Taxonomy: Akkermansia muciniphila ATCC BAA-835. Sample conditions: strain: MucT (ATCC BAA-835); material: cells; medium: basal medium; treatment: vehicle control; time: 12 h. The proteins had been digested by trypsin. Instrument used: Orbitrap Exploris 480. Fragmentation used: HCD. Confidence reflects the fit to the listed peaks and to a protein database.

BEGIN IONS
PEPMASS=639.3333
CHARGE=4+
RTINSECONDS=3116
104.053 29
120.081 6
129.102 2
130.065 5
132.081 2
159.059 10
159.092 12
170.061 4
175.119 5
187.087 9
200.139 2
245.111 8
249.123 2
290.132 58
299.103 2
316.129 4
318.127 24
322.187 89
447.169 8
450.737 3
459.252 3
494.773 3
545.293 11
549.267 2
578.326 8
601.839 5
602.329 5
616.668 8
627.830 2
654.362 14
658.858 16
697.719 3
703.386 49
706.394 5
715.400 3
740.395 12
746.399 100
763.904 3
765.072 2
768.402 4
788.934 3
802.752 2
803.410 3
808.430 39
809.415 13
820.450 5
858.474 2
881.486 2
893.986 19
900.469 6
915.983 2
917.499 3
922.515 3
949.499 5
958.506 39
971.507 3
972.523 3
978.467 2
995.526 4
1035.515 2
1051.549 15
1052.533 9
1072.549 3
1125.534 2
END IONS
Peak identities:
- 175.119: y1 +R
- 322.187: y2 +F
- 706.394: y5 +IRD
- 820.450: y6 +N
- 917.499: y7 +P
- 459.252: y7(2+)
- 494.773: y8(2+) +A
- 545.293: y9(2+) +T
- 601.839: y10(2+) +I
- 658.858: y11(2+) +N
- 715.400: y12(2+) +I
- 788.934: y13(2+) +F
- 578.326: y14(3+) +R
- 616.668: y15(3+) +D
- 654.362: y16(3+) +L
- 703.386: y17(3+) +F
- 746.399: y18(3+) +E
- 808.430: y19(3+) +W
- 318.127: b2 +MW
- 447.169: b3 +E
- 803.410: y6-17
- 900.469: y7-17
- 450.737: y7-17(2+)
- 971.507: y8-17
- 1072.549: y9-17
- 858.474: y14-17(2+)
- 915.983: y15-17(2+)
- 972.523: y16-17(2+)
- 290.132: a2
- 316.129: internal WE
- 104.053: immonium M
- 120.081: immonium F
- 159.092: immonium W
Suggested sequence: MWEFLDRFINITAPNIRDFR
Estimated confidence: 0.99
Mods: none
Elemental formula: C118H176N32O30S
Mass error: +3.5 ppm
Explained intensity: 73%
Bonds covered: 17 of 19
Source protein: Large ribosomal subunit protein uL5 (rplE, B2UQM3)
Protein positions: 98-117
Observed mass: 2553.304 Da
Order not shown by the fragments: I16-D18